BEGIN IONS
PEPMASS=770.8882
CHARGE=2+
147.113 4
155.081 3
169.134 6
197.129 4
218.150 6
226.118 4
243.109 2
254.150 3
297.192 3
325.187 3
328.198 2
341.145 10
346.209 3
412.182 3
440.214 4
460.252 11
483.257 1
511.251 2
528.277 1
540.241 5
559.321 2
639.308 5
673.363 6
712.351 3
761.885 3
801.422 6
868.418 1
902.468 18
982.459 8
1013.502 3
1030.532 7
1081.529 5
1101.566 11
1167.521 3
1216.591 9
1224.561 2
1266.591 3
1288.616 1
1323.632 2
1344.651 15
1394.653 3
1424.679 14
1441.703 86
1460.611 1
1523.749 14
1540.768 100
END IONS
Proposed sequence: VPGADAQTQNVNQAK, 0.99
Modified residues: none
Theoretical neutral mass: 1539.7641 Da
Share of listed intensity explained: 93%
From protein: Melanoma-associated antigen D1 (Maged1, Q9QYH6)
Protein's organism: Mus musculus
Fragment annotation: precursor at 1540.768 | y14 at 1441.703 | y8 at 902.468 | y13 at 1344.651 | y14-17 at 1424.679 | y4 at 460.252 | y10 at 1101.566 | internal PGAD at 341.145 | y11 at 1216.591 | b10 at 982.459 | y9 at 1030.532 | y6 at 673.363 | y2 at 218.150 | a2 at 169.134 | y7 at 801.422 | b11 at 1081.529 | internal PGADAQ at 540.241 | b7 at 639.308 | internal PGA at 226.118 | b5 at 440.214 | b2 at 197.129 | y1 at 147.113 | a4 at 297.192 | internal PGADA at 412.182 | y3 at 346.209 | precursor-18^2 at 761.885 | internal PG at 155.081 | b4 at 325.187 | y14-18^2 at 712.351 | y9-17 at 1013.502 | b3 at 254.150 | y5 at 559.321 | b6 at 511.251 | internal QN at 243.109 | b13 at 1323.632 | y3-18 at 328.198 | b9 at 868.418 | a6 at 483.257

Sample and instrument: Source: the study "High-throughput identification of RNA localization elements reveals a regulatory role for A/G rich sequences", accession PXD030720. The specimen is from Mus musculus. Sample conditions: material: RNA pull-down eluate from differentiated neuronal cell lysate; extract: desthiobiotinylated RNA affinity purification. The peptides come from proteins digested with trypsin. Instrument for these spectra: Q Exactive HF. The peak lists were processed by MaxQuant, which moves fragments of known charge to their 1+ m/z.